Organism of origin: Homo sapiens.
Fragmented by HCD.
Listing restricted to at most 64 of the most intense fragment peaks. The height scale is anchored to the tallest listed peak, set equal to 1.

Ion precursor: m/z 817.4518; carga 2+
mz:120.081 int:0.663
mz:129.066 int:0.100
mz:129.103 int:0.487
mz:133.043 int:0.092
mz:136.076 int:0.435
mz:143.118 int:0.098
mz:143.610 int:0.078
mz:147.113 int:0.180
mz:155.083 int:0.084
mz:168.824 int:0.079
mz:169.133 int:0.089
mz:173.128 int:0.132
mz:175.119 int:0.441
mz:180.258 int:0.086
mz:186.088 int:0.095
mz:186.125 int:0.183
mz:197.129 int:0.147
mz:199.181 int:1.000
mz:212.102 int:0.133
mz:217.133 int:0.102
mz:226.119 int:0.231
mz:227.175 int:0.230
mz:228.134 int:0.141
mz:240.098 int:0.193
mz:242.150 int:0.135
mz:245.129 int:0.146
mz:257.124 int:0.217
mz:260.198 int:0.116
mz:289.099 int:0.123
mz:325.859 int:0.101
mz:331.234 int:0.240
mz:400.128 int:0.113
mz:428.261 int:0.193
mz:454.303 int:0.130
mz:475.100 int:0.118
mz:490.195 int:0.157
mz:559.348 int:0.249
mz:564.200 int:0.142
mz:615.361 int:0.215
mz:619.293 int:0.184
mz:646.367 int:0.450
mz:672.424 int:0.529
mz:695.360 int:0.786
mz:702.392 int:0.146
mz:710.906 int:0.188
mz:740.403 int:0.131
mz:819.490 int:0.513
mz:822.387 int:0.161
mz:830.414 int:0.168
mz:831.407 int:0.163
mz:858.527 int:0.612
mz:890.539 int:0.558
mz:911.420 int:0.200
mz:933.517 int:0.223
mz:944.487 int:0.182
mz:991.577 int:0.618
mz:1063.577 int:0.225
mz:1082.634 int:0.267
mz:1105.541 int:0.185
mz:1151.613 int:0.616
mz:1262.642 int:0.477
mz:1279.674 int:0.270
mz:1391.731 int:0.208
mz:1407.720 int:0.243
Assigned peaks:
147.113 y1
260.198 y2
331.234 y3
559.348 y5
672.424 y6
819.490 y7
890.539 y8
991.577 y9
1151.613 y10
1279.674 y11
1407.720 y12
227.175 b2
129.103 y1-H2O
1262.642 y11-NH3
695.360 y12-H2O++
199.181 a2
242.150 internal IQ
257.124 internal QQ
289.099 internal QC[Carbamidomethyl]
120.081 imm F
133.043 imm C(cam)
Putative peptide: LIQQC[Carbamidomethyl]TAFLLDALK
Posterior probability: 0.99
Competing matches: none in contention
Modifications: carbamidomethylation on C5
Elemental formula: C74H124N18O21S
Calculated monoisotopic mass: 1632.8909 Da
Precursor mass error: -1.1 ppm
Backbone bonds with an ion: 11 of 13
Protein match: Clathrin heavy chain 1 (CLTC, Q00610)
Protein positions: 558-571
Residues the ladder does not order: L10-D11